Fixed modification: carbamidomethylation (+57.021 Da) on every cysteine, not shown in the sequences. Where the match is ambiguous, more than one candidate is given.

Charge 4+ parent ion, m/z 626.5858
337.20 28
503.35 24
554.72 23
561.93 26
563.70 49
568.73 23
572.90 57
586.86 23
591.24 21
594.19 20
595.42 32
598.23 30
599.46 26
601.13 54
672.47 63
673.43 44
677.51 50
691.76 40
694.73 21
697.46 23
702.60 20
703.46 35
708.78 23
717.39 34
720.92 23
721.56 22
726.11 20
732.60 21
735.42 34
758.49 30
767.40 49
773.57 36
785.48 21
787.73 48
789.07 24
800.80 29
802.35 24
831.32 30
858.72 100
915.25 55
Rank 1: DANLQEKKIFEEKQVSIFSHL
P(correct): 99%
Alternatives: none
Formula: C113H179N29O35; Monoisotopic mass: 2502.3118 Da; Mass error: +0.9 ppm; Intensity explained: 21%; Bond coverage: 7 of 20; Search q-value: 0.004; Protein's organism: Schizosaccharomyces pombe; Neutral mass: 2502.314 Da
Fragment ions:
337.20 28 unknown
503.35 24 y4
554.72 23 unknown
561.93 26 unknown
563.70 49 unknown
568.73 23 unknown
572.90 57 unknown
586.86 23 unknown
591.24 21 unknown
594.19 20 y10²⁺ or b10²⁺
595.42 32 unknown
598.23 30 unknown
599.46 26 unknown
601.13 54 b15³⁺
672.47 63 unknown
673.43 44 unknown
677.51 50 unknown
691.76 40 unknown
694.73 21 unknown
697.46 23 unknown
702.60 20 unknown
703.46 35 y6
708.78 23 unknown
717.39 34 unknown
720.92 23 unknown
721.56 22 unknown
726.11 20 unknown
732.60 21 y12²⁺
735.42 34 y18³⁺
758.49 30 unknown
767.40 49 unknown
773.57 36 unknown
785.48 21 unknown
787.73 48 b13²⁺
789.07 24 y13²⁺
800.80 29 unknown
802.35 24 y7
831.32 30 unknown
858.72 100 unknown
915.25 55 unknown

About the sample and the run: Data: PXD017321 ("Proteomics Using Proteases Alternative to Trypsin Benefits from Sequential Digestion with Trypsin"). The sample analysed here came from Schizosaccharomyces pombe OY26. Sample details: strain: oy26; material: whole cell lysate; extract: in-gel digest with AspN. enzyme=Asp-N. MS/MS on LTQ Orbitrap Elite, fragmentation by CID. The fragment scans are low resolution (about ±0.5 m/z).